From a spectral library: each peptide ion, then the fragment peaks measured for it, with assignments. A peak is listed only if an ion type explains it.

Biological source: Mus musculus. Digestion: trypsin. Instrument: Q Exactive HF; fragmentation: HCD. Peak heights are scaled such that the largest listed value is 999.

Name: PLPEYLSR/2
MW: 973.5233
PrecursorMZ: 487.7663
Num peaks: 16
136.075 253 imm. Y
158.091 98 y1-NH3
173.128 60 int(LS-CO)
175.118 552 y1
183.148 924 a2
199.107 177 int(PE-CO)
201.123 58 int(LS)
211.143 199 b2
227.101 175 int(PE)
262.149 55 y2
375.231 67 y3
382.700 170 y6^2+
538.295 399 y4
667.337 273 y5
764.390 999 y6
877.472 65 y7
ID confidence: 99%

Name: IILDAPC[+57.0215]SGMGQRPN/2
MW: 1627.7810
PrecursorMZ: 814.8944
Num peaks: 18
199.179 980 a2
201.122 108 int(LD-CO)
227.174 832 b2
229.117 143 int(LD)
258.092 80 int(PC[+57.0215])
300.153 397 int(LDA)
342.200 131 int(ILD)
413.238 226 int(ILDA)
552.240 137 y10^2+
571.292 83 y5
759.354 95 y7
846.378 77 y8
1006.408 71 y9
1086.433 119 y10-NH3
1103.467 999 y10
1157.478 65 y11-NH3
1174.497 300 y11
1289.523 137 y12
ID confidence: 99%

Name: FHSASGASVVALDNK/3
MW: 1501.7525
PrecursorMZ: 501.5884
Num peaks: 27
120.080 254 imm. F
129.102 667 y1-H2O
130.086 176 y1-NH3
143.117 190 int(VA-CO)
147.112 355 y1
157.133 160 int(AL-CO)
171.112 178 int(VA)
185.127 165 int(AL)
244.128 124 y2-NH3
257.138 99 a2
261.155 710 y2
285.131 428 b2
359.152 97 y3-NH3
372.164 118 b3
376.181 341 y3
489.265 428 y4
543.270 62 y5-NH3
560.302 999 y5
569.243 86 b6-H2O
587.255 177 b6
640.280 52 b7-H2O
658.290 191 b7
659.374 466 y6
727.313 500 b8-H2O
745.316 260 b8
826.384 194 b9-H2O
844.389 104 b9
ID confidence: 99%